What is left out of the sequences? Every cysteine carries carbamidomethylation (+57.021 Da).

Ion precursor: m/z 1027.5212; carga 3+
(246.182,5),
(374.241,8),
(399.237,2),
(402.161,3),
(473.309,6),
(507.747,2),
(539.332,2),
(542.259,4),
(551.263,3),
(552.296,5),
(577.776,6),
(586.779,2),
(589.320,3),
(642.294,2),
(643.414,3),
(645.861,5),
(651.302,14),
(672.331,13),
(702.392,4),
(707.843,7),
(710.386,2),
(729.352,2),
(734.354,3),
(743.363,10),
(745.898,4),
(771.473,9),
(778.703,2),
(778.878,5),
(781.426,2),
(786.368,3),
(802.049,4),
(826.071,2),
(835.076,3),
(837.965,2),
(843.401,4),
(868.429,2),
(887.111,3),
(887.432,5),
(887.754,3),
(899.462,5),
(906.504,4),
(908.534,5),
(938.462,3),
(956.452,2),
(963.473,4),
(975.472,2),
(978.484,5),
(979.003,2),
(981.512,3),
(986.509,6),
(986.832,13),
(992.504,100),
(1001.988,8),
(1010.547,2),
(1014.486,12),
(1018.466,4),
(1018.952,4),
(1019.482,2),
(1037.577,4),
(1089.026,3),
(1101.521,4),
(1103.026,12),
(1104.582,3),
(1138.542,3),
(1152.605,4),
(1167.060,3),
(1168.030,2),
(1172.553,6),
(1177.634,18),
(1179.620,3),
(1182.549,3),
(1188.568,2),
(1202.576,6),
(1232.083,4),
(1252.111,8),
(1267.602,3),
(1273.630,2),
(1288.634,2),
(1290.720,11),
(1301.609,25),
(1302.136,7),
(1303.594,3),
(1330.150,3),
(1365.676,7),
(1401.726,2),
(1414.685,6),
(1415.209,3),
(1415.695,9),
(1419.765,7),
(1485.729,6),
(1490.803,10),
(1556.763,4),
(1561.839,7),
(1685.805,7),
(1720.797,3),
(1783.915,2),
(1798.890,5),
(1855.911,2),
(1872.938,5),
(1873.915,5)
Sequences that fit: no reliable match
Neutral mass: 3079.542 Da

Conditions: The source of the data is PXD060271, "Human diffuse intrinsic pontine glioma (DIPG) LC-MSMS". The analysed material came from Homo sapiens. Protease: trypsin. Acquired on Q Exactive HF with HCD.